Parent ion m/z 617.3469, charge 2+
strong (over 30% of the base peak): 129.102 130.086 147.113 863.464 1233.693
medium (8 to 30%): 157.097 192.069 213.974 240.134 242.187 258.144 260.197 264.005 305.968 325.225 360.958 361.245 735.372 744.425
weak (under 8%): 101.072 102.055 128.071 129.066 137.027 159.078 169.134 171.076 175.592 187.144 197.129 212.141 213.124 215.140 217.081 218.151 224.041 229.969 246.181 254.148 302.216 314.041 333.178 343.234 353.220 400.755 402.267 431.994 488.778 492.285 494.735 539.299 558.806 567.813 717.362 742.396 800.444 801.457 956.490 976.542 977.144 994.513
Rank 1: VGTLKNEMTLK
Assignment confidence: 99%
Modified residues: none
Backbone bonds with an ion: 9 of 10
Organism: Bacillus subtilis
Precursor neutral mass: 1232.679 Da
Residues whose order the peaks leave open: N6-E7
Peaks accounted for: 102.055 [Imm-E]; 129.102 [a2+]; 130.086 [y1-NH3+]; 147.113 [y1+]; 157.097 [b2+]; 159.078 [GT internal]; 187.144 [TL-CO internal]; 197.129 [TL-H2O internal]; 215.140 [TL internal]; 240.134 [b3-H2O+]; 242.187 [y2-H2O+]; 258.144 [b3+]; 260.197 [y2+]; 343.234 [y3-H2O+]; 353.220 [b4-H2O+]; 361.245 [y3+]; 488.778 [y8++]; 492.285 [y4+]; 539.299 [y9++]; 558.806 [y10-H2O++]; 567.813 [y10++]; 717.362 [y6-H2O+]; 735.372 [y6+]; 863.464 [y7+]; 956.490 [b9-H2O+]; 976.542 [y8+]; 1233.693 [parent+]

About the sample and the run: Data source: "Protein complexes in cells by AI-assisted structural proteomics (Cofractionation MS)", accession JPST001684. The analysed material came from Bacillus subtilis subsp. subtilis str. 168. Sample details: strain: 168. Protein digestion was performed with trypsin. Measurements were performed with Q Exactive as the instrument.